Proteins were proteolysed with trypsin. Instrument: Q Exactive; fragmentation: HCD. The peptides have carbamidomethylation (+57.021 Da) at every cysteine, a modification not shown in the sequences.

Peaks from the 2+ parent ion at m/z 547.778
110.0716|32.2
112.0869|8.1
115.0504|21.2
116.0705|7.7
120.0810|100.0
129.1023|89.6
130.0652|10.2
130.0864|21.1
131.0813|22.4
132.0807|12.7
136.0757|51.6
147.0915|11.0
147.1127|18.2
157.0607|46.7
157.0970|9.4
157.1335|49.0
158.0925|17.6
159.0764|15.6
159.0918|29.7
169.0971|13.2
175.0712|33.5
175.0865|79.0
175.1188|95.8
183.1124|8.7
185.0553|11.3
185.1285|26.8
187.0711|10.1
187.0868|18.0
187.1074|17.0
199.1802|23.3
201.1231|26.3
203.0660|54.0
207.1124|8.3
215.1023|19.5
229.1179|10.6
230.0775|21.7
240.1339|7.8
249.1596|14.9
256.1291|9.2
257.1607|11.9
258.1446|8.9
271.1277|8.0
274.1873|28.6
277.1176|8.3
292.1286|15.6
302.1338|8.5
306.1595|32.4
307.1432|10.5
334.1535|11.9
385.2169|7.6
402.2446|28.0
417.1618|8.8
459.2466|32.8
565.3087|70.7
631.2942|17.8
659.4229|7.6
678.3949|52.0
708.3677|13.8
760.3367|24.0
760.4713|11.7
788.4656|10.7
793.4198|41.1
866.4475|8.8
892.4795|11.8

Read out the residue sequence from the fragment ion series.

Neutral mass 1093.541 Da (precursor m/z 547.778, 2+).

y ladder (C-terminus first), start = water + proton (19.018):
y1 175.1188: +156.1010 = R
y2 274.1873: +99.0685 = V
y3 402.2446: +128.0573 = Q
y4 565.3087: +163.0641 = Y
y5 678.3949: +113.0862 = L/I
y6 793.4198: +115.0249 = D
y7 892.4795: +99.0597 = V
From the last y ion to the intact peptide (MH+): 202.07 = a gap that may be A + M, or D + S (this step gives no order)

b series (read from the N-terminus; start 1.007, a proton):
b2 203.0660: +202.0587 = a gap that may be A + M, or D + S (this step gives no order)
b3 302.1338: +99.0678 = V
b4 417.1618: +115.0280 = D

Combined: [gap 202.0587]VDLYQVR. These steps give only the mass of each gap. Mass does not tell L from I, so L stands for either.

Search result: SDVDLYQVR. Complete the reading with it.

202.0587 Da is SD, whose residues add up to 202.059.
Total: 1093.540 Da calculated, 1093.541 Da from the precursor.

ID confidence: 99%
Identified fragments: 112.0869 R-NH3 immonium | 136.0757 Y immonium | 158.0925 y_1-NH3 | 175.0712 a_2 | 175.1188 y_1 | 185.0553 b_2-H2O | 203.0660 b_2 | 257.1607 y_2-NH3 | 274.1873 y_2 | 302.1338 b_3 | 385.2169 y_3-NH3 | 402.2446 y_3 | 417.1618 b_4 | 565.3087 y_4 | 678.3949 y_5 | 793.4198 y_6 | 892.4795 y_7